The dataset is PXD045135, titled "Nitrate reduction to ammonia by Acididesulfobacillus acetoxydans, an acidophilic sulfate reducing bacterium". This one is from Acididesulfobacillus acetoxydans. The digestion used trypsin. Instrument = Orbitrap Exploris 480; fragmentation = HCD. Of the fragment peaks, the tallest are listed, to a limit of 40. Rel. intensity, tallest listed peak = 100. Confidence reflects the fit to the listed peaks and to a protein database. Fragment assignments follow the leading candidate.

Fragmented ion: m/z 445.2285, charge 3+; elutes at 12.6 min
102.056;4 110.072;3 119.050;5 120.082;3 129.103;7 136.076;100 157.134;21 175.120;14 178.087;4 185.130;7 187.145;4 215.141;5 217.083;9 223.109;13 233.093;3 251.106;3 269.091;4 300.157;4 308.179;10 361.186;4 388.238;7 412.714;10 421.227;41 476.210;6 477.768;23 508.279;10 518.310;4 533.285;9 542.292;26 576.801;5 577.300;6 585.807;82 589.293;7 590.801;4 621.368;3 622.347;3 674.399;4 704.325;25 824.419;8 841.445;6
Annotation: 175.120 y1+ +R, 308.179 y4++ +HFR, 841.445 y6+ +PE, 421.227 y6++, 477.768 y7++ +I, 542.292 y8++ +E, 585.807 y9++ +S, 251.106 b2+ +YS, 824.419 y6-NH3+, 412.714 y6-NH3++, 533.285 y8-H2O++, 576.801 y9-H2O++, 577.300 y9-NH3++, 233.093 b2-H2O+, 223.109 a2+, 217.083 internal SE, 102.056 imm(E), 110.072 imm(H), 120.082 imm(F), 136.076 imm(Y)
Potential peptides:
#1 YSEIPEHFRR (confidence 99%)
Theoretical neutral mass: 1332.6575 Da
Error: +4.6 ppm
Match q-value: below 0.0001
Protein: Glycogen synthase (glgA, A0A8S0X0U8)
Protein's organism: Acididesulfobacillus acetoxydans
Precursor neutral mass: 1332.664 Da